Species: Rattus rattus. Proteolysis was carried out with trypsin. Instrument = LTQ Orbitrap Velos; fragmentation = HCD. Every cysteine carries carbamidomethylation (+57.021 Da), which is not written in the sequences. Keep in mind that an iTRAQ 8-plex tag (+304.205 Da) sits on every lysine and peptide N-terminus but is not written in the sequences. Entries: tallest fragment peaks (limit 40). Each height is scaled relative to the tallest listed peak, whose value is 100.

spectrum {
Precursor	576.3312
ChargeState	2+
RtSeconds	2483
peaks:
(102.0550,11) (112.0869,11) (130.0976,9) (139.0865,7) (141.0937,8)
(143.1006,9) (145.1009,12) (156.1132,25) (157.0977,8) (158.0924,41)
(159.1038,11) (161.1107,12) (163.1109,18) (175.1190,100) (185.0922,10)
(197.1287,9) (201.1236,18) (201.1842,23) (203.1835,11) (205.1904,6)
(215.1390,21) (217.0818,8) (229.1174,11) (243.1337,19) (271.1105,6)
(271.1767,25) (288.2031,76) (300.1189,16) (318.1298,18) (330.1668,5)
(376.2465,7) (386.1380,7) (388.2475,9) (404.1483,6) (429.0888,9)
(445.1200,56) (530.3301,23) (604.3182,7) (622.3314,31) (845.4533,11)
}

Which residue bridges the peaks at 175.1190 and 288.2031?
They sit 113.0841 apart, and that matches leucine or isoleucine (L/I) (residue mass 113.0841).

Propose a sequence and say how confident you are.
TTDLEIR (prob. 98%)

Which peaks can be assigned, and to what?
mz,ion
102.0550,Imm-E
112.0869,Imm-R-NH3
158.0924,y1-NH3
175.1190,y1
201.1236,DL-CO internal
215.1390,LE-CO internal
217.0818,TD internal
229.1174,DL internal
243.1337,LE internal
271.1767,y2-NH3
288.2031,y2
330.1668,TDL internal
530.3301,y4
604.3182,b3-H2O
622.3314,b3

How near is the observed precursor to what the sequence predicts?
The m/z should be 576.3323 in theory, so the error is -1.9 ppm.

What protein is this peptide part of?
Catenin delta-2 (Ctnnd2, O35116, Rattus norvegicus), residues 86 to 92 (not unique: other genes encoding it, 1).

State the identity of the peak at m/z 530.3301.
m/z 530.3301 is due to y4, that is, the last 4 residues (LEIR), charge 1+.